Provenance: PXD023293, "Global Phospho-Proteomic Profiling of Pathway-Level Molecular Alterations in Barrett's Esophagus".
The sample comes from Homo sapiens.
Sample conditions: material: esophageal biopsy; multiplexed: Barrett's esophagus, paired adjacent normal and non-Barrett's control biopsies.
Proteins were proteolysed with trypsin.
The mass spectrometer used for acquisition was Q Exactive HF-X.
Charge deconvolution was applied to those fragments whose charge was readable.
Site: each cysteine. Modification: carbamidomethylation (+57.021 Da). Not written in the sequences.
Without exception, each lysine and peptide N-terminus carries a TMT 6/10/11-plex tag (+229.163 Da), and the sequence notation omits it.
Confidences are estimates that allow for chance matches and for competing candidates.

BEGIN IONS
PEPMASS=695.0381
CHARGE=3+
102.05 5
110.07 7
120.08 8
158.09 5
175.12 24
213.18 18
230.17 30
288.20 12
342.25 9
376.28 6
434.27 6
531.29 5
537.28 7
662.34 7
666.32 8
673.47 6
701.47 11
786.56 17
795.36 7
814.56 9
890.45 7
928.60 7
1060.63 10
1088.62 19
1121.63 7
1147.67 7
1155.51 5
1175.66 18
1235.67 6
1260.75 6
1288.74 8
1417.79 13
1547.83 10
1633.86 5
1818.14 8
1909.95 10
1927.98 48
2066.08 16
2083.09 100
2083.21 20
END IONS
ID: KNINCSIEESFQR [almost certain]
Theoretical neutral mass: 2082.0934 Da
Precursor error: -0.4 ppm
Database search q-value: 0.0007
Organism: Homo sapiens
Observed mass: 2082.092 Da
Residues the ladder does not order: K1-N2, F11-Q12
Peak assignments:
175.12 y1
537.28 y4
666.32 y5
795.36 y6
1155.51 y9
701.47 b2
814.56 b3
928.60 b4
1088.62 b5
1175.66 b6
1288.74 b7
1417.79 b8
1633.86 b10
158.09 y1-NH3
673.47 a2
786.56 a3
1060.63 a5
1147.67 a6
1260.75 a7
2083.09 prec
102.05 Imm-E
120.08 Imm-F
230.17 cleaved tag